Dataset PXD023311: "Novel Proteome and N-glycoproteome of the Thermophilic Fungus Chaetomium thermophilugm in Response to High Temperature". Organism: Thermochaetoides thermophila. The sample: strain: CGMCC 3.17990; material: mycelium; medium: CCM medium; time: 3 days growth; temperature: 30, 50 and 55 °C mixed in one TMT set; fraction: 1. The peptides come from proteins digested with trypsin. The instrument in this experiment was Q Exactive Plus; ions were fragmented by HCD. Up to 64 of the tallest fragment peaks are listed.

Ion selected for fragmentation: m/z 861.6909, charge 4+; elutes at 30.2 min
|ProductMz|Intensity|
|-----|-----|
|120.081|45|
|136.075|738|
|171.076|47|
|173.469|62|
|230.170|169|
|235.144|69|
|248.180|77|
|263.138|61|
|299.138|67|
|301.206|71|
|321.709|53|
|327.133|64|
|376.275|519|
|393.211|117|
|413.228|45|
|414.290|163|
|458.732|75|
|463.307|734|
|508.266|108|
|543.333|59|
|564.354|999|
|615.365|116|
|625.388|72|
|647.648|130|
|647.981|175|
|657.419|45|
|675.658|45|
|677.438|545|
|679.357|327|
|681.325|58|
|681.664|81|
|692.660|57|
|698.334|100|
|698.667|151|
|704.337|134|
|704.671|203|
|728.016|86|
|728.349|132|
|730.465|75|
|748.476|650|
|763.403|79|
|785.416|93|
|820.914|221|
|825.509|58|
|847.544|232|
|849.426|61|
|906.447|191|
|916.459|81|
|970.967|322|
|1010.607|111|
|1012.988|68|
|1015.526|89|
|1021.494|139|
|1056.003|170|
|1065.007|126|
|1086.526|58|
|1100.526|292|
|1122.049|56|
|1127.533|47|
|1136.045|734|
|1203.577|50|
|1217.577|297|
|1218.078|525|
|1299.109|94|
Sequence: [TMT6plex]-ALPNC[Carbamidomethyl]MVWRPADGNETSAAYYVALTSK[TMT6plex]
Reliability: 99%
Modified residues: a TMT 6/10/11-plex tag on the N-terminus, carbamidomethylation on C5 and a TMT 6/10/11-plex tag on K27
Calculated mass: 3442.7419 Da
Intensity explained: 79%
Bond coverage: 23 of 26
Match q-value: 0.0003
Protein: Transketolase (CTHT_0066780, G0SGL7)
Organism: Chaetomium thermophilum
Assignments: [(136.075, "imm(Y)"), (230.170, "whole tag"), (235.144, "internal YV-CO"), (263.138, "internal YV"), (299.138, "internal YY-CO"), (301.206, "b1"), (327.133, "internal YY"), (376.275, "y1"), (414.290, "b2"), (463.307, "y2"), (564.354, "y3"), (625.388, "b4"), (677.438, "y4"), (679.357, "b9^2"), (730.465, "y5-H2O"), (748.476, "y5"), (763.403, "b11^2"), (785.416, "b5"), (820.914, "b12^2"), (847.544, "y6"), (849.426, "b13^2"), (906.447, "b14^2"), (916.459, "b6"), (970.967, "b15^2"), (1010.607, "y7"), (1015.526, "b7"), (1021.494, "b16^2"), (1056.003, "b17-H2O^2"), (1065.007, "b17^2"), (1100.526, "b18^2"), (1127.533, "b19-NH3^2"), (1136.045, "b19^2"), (1217.577, "b20^2"), (1218.078, "b20^2 isotope"), (1299.109, "b21^2")]